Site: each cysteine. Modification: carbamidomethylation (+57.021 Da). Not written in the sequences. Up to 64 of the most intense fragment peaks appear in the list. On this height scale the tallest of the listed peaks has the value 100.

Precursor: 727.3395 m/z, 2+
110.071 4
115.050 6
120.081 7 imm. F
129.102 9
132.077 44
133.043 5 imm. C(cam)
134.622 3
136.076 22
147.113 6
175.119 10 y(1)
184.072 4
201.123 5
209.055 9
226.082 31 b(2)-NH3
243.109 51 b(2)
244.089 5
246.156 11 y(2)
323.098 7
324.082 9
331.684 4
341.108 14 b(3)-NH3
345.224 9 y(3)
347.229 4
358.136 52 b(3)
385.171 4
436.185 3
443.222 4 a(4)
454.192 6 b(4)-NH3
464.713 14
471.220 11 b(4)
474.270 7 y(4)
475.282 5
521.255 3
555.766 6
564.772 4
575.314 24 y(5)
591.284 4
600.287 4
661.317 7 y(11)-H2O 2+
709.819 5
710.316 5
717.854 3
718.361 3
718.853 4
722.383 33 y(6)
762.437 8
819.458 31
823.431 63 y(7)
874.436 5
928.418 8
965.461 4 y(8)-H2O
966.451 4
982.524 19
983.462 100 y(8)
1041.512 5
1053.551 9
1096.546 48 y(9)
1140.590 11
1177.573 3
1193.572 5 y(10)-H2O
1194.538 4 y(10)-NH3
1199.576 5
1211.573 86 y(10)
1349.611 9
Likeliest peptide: NQDLCTFTEVAR (confidence 0.99)
Calculated mass: 1452.6667 Da | Mass error: -1.6 ppm | Share of listed intensity explained: 64% | Backbone bonds with an ion: 10 of 11 | Order taken from the database: N1-Q2

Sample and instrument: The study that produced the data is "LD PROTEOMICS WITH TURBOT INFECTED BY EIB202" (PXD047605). The sample was prepared from Scophthalmus maximus. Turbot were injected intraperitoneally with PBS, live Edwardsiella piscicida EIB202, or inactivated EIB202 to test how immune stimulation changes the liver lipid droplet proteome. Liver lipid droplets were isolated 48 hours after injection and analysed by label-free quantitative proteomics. Sample details: material: liver lipid droplets; time: 48 hours post-injection; treatment: PBS injection (control). The peptides come from proteins digested with trypsin. Instrument used: Q Exactive HF. Fragmentation used: HCD.